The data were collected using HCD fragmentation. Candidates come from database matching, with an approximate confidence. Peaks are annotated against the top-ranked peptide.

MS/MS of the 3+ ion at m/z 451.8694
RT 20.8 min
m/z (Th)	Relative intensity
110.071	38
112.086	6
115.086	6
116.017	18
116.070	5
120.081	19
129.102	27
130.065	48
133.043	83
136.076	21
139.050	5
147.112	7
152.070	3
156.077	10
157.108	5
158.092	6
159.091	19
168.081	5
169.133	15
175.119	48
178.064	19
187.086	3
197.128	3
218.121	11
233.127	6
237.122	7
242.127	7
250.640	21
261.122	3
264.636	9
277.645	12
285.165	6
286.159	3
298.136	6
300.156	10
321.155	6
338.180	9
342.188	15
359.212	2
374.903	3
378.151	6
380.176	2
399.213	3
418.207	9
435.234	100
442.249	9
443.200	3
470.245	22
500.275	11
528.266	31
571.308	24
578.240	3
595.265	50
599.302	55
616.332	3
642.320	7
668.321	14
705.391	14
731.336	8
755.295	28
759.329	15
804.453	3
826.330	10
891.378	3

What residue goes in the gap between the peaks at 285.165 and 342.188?
That is a gap of 57.023, so it matches glycine (G) (residue mass 57.021).

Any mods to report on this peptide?
Yes. To report: carbamidomethylation on C6 and carbamidomethylation on C7.

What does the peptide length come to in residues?
Length: 10 residues.

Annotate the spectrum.
112.086 is Imm-R-NH3; 133.043 is Imm-C(cam); 136.076 is Imm-Y; 157.108 is y_1-H2O; 158.092 is y_1-NH3; 159.091 is Imm-W; 175.119 is y_1; 218.121 is y_3++; 233.127 is internal-PY-CO; 261.122 is internal-PY; 264.636 is b_4++; 285.165 is b_2; 298.136 is y_4++; 300.156 is b_5++; 321.155 is y_2-NH3; 338.180 is y_2; 342.188 is b_3; 378.151 is y_5++; 380.176 is b_6++; 418.207 is y_3-NH3; 435.234 is y_3; 443.200 is internal-QGWA; 500.275 is a_4; 528.266 is b_4; 571.308 is a_5; 578.240 is y_4-NH3; 595.265 is y_4; 599.302 is b_5; 731.336 is a_6; 755.295 is y_5; 759.329 is b_6; 826.330 is y_6

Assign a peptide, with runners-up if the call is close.
RQGWAC(cam)C(cam)PYR (near certain, 99%)

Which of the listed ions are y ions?
y1, y2, y3, y4, y5 and y6.

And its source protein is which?
Progranulin (GRN, P28799), residues 538 to 547.